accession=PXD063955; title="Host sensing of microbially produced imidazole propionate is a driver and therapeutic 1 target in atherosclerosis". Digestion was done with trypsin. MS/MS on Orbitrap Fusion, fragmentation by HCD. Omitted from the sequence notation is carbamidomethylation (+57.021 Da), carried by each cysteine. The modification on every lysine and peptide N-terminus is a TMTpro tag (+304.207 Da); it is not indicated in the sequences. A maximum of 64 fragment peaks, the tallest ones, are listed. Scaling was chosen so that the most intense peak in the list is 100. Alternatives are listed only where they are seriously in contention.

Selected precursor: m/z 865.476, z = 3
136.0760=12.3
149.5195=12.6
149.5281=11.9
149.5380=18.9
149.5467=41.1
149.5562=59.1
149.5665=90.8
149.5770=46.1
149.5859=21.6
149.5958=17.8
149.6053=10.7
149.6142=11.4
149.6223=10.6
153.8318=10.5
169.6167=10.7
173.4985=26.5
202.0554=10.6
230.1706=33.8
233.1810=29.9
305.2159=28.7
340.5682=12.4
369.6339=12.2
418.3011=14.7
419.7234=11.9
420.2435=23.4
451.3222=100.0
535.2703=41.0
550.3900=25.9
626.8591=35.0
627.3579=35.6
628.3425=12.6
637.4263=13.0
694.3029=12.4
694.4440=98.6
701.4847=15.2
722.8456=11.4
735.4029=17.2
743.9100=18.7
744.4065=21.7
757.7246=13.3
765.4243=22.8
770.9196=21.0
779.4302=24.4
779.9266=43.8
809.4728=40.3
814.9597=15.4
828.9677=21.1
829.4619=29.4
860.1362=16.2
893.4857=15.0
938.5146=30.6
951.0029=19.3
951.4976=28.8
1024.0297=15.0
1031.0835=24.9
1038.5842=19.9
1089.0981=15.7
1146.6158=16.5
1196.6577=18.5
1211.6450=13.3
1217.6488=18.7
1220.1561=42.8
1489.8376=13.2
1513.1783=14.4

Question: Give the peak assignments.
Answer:
tag ion: 305.2159
b1: 420.2435
y1: 451.3222
b2: 535.2703
y2: 550.3900
b6^2+: 626.8591
b6^2+ iso1: 627.3579
y3: 637.4263
y4: 694.4440
b8-NH3^2+: 735.4029
b8^2+: 743.9100
b8^2+ iso1: 744.4065
b9-NH3^2+: 770.9196
b9^2+: 779.4302
b9^2+ iso1: 779.9266
y5: 809.4728
b10^2+: 828.9677
b10^2+ iso1: 829.4619
b11^2+: 893.4857
y6: 938.5146
b12^2+: 951.0029
b12^2+ iso1: 951.4976

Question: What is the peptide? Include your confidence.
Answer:
1. DDGKLDFSAVEN[Deamidated]GSVK (prob. 0.99)

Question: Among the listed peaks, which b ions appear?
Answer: b1, b2, b6, b8, b9, b10, b11 and b12.

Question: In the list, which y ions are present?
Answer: y1, y2, y3, y4, y5 and y6.